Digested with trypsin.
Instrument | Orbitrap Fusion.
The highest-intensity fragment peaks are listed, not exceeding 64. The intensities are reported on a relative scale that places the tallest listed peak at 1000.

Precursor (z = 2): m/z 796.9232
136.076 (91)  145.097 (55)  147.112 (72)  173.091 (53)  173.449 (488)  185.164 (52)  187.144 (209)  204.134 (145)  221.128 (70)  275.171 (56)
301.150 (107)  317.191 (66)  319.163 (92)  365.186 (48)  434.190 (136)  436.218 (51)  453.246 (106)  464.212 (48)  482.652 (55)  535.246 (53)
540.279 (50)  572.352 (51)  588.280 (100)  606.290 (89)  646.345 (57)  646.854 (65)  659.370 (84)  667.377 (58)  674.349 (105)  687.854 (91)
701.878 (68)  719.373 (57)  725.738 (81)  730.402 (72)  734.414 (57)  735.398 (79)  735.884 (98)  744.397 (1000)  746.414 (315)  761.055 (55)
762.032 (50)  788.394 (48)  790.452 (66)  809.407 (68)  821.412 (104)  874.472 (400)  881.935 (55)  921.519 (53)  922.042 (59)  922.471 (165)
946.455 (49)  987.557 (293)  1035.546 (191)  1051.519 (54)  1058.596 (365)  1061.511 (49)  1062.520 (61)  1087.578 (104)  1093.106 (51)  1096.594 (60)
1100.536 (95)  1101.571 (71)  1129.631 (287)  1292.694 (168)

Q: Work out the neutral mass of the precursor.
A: Result 1591.832 Da; calc: (m/z − 1.00728) × 2.

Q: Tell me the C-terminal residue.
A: R = arginine.

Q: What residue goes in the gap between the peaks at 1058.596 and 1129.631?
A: Here the gap is 71.035, a match for alanine (A) with its residue mass of 71.037.

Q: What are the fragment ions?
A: 317.191 = y3; 572.352 = y6; 746.414 = y8; 874.472 = y9; 987.557 = y10; 1058.596 = y11; 1129.631 = y12; 1292.694 = y13; 646.854 = y13^2+; 173.091 = b2; 301.150 = b3; 464.212 = b4; 535.246 = b5; 606.290 = b6; 719.373 = b7; 701.878 = y14-18^2+; 588.280 = b6-18; 145.097 = a2; 436.218 = a4; 136.076 = Imm-Y

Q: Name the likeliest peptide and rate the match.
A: TAQYAALQSSALAAAR
Confidence in the match: near certain, 99%

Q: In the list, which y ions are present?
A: y3, y6, y8, y9, y10, y11, y12 and y13.